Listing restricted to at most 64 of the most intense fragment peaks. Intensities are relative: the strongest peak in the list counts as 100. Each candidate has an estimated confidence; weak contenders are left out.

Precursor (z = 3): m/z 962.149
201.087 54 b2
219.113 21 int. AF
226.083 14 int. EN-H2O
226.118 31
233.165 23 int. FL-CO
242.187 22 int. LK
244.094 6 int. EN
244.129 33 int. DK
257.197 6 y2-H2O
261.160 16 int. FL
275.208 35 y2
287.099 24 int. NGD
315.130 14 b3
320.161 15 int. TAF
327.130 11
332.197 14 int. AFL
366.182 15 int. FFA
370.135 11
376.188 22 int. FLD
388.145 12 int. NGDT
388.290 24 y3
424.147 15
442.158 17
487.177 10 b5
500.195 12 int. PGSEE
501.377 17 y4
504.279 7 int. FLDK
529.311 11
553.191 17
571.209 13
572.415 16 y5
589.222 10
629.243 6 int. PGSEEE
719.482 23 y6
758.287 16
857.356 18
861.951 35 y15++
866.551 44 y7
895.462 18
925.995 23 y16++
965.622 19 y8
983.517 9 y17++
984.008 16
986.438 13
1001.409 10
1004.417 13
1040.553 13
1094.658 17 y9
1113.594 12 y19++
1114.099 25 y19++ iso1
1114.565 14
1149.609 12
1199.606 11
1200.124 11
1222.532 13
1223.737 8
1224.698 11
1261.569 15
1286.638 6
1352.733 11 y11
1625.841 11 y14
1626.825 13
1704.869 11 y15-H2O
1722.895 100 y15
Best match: AENGDTAFLDKPGSEEEEVFFALLKK
Probability correct: 0.99
PTMs: none; Elemental formula: C130H198N30O44; Theoretical neutral mass: 2883.4178 Da; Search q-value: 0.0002; From protein: Adenosylhomocysteinase (ahcY, A0A1I7MV39); Location: 147-172; Measured neutral mass: 2883.425 Da

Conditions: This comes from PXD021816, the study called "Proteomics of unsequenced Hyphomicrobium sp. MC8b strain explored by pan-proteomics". Biological source: Hyphomicrobium sp. MC8b. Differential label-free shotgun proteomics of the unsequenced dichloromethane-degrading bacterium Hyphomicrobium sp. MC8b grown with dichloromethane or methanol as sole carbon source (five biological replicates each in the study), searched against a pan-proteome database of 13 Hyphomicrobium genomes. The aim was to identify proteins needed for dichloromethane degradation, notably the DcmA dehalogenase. The sample: strain: MC8b; material: cells; medium: mineral minimal medium; time: exponential phase; genome: PRJEB40967. Cleavage enzyme: trypsin. Mass spectrometer: Q Exactive HF.